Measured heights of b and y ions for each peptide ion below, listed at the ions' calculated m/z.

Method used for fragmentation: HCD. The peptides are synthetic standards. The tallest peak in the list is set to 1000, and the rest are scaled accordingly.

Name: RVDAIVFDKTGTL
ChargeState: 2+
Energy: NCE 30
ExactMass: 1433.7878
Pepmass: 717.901
masses: [132.102, 233.150, 256.177, 371.204, 391.219, 442.241, 519.314, 555.325, 573.319, 601.830, 634.341, 652.354, 654.393, 781.409, 801.462, 880.477, 916.489, 1044.584, 1064.599]
heights: [60, 90, 80, 460, 80, 140, 230, 610, 610, 360, 230, 230, 900, 160, 620, 70, 1000, 430, 120]
annotation: ["y1+", "y2+", "b2+", "b3+", "y4+", "b4+", "y5+", "b5+", "b10++", "b11++", "y6+", "b12++", "b6+", "y7+", "b7+", "y8+", "b8+", "b9+", "y10+"]

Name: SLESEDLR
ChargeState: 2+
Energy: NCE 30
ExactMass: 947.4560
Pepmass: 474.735
masses: [175.119, 201.123, 288.203, 330.166, 403.230, 532.273, 619.305, 748.347]
heights: [110, 370, 600, 30, 90, 70, 520, 1000]
annotation: ["y1+", "b2+", "y2+", "b3+", "y3+", "y4+", "y5+", "y6+"]

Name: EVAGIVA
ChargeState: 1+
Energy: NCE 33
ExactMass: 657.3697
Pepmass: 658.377
masses: [189.123, 229.118, 300.155, 357.177, 470.261, 529.334]
heights: [300, 310, 400, 1000, 620, 160]
annotation: ["y2+", "b2+", "b3+", "b4+", "b5+", "y6+"]

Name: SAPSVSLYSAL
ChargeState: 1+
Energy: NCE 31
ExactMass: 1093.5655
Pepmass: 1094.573
masses: [159.076, 203.139, 256.129, 290.171, 343.161, 442.230, 453.234, 529.262, 566.318, 642.346, 805.409, 936.504, 963.478]
heights: [311, 222, 444, 311, 444, 556, 378, 622, 111, 489, 711, 1000, 178]
annotation: ["b2+", "y2+", "b3+", "y3+", "b4+", "b5+", "y4+", "b6+", "y5+", "b7+", "b8+", "y9+", "b10+"]

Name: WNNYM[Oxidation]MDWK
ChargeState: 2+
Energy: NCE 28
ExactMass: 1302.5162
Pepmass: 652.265
masses: [147.113, 301.130, 333.192, 415.172, 445.183, 448.219, 502.204, 559.226, 578.236, 579.260, 725.271, 726.295, 856.312, 889.358, 971.339, 1003.401, 1117.444, 1157.418]
heights: [290, 440, 970, 100, 10, 220, 40, 20, 70, 280, 40, 310, 20, 350, 130, 1000, 710, 80]
annotation: ["y1+", "b2+", "y2+", "b3+", "y6++", "y3+", "y7++", "y8++", "b4+", "y4+", "b5+", "y5+", "b6+", "y6+", "b7+", "y7+", "y8+", "b8+"]

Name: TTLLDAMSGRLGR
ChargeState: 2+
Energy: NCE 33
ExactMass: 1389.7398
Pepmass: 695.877
masses: [175.119, 203.103, 232.140, 316.187, 345.224, 424.232, 481.745, 538.287, 544.298, 558.347, 594.830, 645.379, 776.420, 847.457, 962.484, 1046.530, 1075.568, 1188.652, 1216.635]
heights: [190, 150, 20, 120, 30, 1000, 50, 70, 20, 20, 170, 90, 80, 80, 110, 20, 50, 20, 90]
annotation: ["y1+", "b2+", "y2+", "b3+", "y3+", "y8++", "y9++", "y10++", "b5+", "y5+", "y11++", "y6+", "y7+", "y8+", "y9+", "b10+", "y10+", "y11+", "b12+"]

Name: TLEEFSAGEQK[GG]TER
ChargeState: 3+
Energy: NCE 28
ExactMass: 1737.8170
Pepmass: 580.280
masses: [175.119, 215.139, 304.162, 324.177, 344.182, 388.206, 405.209, 452.728, 473.224, 481.239, 516.757, 560.273, 620.293, 633.807, 647.347, 667.815, 698.329, 707.325, 762.850, 775.406, 782.860, 819.392, 904.448, 961.470, 964.426, 1032.507, 1092.484, 1119.539, 1266.607]
heights: [170, 1000, 130, 30, 140, 50, 410, 50, 90, 220, 310, 500, 30, 730, 350, 30, 350, 20, 1000, 380, 50, 80, 190, 830, 10, 370, 10, 390, 120]
annotation: ["y1+", "b2+", "y2+", "y4++", "b3+", "y5++", "y3+", "y6++", "b4+", "y7++", "y8++", "y9++", "b5+", "y10++", "y4+", "b11++", "y11++", "b6+", "y12++", "y5+", "b13++", "y13++", "y6+", "y7+", "b9+", "y8+", "b10+", "y9+", "y10+"]